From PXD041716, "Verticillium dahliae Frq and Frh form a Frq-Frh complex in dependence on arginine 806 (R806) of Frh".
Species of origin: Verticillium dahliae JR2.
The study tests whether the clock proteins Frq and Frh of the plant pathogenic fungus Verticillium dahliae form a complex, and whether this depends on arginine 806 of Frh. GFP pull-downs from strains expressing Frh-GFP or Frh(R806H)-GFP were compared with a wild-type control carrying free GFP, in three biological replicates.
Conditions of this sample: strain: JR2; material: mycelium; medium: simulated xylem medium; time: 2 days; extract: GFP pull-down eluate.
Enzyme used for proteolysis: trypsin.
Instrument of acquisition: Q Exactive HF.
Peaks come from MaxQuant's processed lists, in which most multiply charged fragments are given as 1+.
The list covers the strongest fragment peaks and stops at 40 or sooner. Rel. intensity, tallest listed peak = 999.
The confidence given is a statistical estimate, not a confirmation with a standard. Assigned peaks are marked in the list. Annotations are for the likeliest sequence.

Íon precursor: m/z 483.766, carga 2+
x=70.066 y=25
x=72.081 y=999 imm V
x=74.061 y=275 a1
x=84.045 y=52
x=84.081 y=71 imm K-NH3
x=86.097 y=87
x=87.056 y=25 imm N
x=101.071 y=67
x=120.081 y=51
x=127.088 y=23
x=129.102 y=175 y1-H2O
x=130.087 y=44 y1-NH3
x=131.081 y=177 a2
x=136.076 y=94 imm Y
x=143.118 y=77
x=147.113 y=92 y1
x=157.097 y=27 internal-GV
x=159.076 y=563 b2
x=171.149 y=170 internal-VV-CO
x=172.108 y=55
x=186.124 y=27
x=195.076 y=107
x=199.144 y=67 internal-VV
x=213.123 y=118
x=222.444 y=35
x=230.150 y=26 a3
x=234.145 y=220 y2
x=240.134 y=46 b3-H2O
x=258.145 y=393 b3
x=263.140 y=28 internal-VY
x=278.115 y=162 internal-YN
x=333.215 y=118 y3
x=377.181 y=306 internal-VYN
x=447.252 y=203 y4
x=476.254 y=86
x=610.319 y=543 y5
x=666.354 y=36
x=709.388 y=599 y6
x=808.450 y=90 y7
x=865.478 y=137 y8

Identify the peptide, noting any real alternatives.
TGVVYNVSK - high

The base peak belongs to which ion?
The peak at m/z 72.081 is imm V: the immonium ion of valine.

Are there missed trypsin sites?
No.